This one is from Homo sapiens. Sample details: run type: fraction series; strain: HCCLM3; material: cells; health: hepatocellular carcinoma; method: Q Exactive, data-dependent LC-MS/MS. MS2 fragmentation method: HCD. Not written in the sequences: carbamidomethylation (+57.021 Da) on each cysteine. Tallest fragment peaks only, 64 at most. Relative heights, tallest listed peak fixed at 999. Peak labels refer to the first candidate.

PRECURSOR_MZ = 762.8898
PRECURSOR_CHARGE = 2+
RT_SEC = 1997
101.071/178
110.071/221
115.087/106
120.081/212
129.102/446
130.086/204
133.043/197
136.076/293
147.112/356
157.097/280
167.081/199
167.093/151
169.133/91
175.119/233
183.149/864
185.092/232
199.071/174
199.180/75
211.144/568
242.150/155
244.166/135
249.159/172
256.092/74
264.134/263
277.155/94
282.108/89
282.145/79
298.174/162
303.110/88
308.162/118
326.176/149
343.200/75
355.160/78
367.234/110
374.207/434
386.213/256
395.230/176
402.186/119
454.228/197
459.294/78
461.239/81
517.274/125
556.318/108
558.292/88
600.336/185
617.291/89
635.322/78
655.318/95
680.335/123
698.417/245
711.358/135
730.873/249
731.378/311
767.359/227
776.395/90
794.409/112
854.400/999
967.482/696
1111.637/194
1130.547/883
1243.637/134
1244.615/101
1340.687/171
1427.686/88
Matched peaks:
m/z 175.119: y1
m/z 517.274: y5
m/z 680.335: y6
m/z 767.359: y7
m/z 854.400: y8
m/z 967.482: y9
m/z 1130.547: y10
m/z 1243.637: y11
m/z 1340.687: y12
m/z 185.092: b2
m/z 282.145: b3
m/z 395.230: b4
m/z 558.292: b5
m/z 167.081: b2-H2O
m/z 264.134: b3-H2O
m/z 157.097: a2
m/z 367.234: a4
m/z 298.174: int SPI
m/z 374.207: int PIY
m/z 461.239: int SPIY
m/z 136.076: Imm-Y
Suggested sequence: PSPIYISSYSSPAR
Confidence in the match: secure, 99%
Close rivals: none in contention
Chemical formula: C69H105N17O22 | Calculated monoisotopic mass: 1523.7620 Da | Error: +2.0 ppm | Explained intensity: 43% | Bonds covered: 9 of 13 | Neutral mass: 1523.765 Da | Stretches of unproven order: P1-S2, S10-A13